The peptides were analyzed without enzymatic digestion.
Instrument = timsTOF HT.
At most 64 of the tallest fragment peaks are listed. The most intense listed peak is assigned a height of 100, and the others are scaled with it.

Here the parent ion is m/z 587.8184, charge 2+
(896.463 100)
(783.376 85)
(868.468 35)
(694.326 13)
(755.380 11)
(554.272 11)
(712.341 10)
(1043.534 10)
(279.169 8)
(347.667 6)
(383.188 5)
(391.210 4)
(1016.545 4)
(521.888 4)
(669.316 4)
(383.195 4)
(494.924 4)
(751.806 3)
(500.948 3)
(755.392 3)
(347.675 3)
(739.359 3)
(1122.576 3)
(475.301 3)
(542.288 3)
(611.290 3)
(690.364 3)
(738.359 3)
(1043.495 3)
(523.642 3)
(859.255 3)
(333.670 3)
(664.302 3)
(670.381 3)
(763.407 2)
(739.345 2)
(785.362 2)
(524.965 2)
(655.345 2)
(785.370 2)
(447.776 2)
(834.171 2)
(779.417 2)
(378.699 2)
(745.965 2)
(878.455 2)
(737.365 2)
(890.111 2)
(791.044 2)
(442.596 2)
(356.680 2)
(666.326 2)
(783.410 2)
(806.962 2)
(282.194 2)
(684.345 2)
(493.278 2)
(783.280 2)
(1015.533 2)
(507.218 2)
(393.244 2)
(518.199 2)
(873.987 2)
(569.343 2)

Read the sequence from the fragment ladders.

In neutral form, the 2+ precursor at m/z 587.8184 has a mass of 1173.622 Da.

In the b series, reading runs from the N-terminus and begins at a proton (1.007):
b ion 391.210: +390.203 = residues not identified by this step
b ion 554.272: +163.062 = Y
b ion 611.290: +57.018 = G
b ion 712.341: +101.051 = T
b ion 783.376: +71.035 = A
b ion 896.463: +113.087 = L/I
b ion 1043.534: +147.071 = F
Mass difference, last b ion to MH+ minus H2O: 113.08 = L/I

Reading, N- to C-terminus: <gap 390.203>YGTALFL (unresolved stretches are given as masses). Each L may be isoleucine.

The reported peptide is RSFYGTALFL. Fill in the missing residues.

Gap 390.203 -> RSF (390.202)
The peptide's calculated mass is 1173.618 Da.

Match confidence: near certain
Assignments:
- 279.169: y2
- 391.210: b3
- 554.272: b4
- 611.290: b5
- 712.341: b6
- 356.680: b6++
- 783.376: b7
- 896.463: b8
- 1043.534: b9
- 694.326: b6-H2O
- 347.667: b6-H2O++
- 383.188: b7-H2O++
- 878.455: b8-H2O
- 684.345: a6
- 755.380: a7
- 868.468: a8
- 1015.533: a9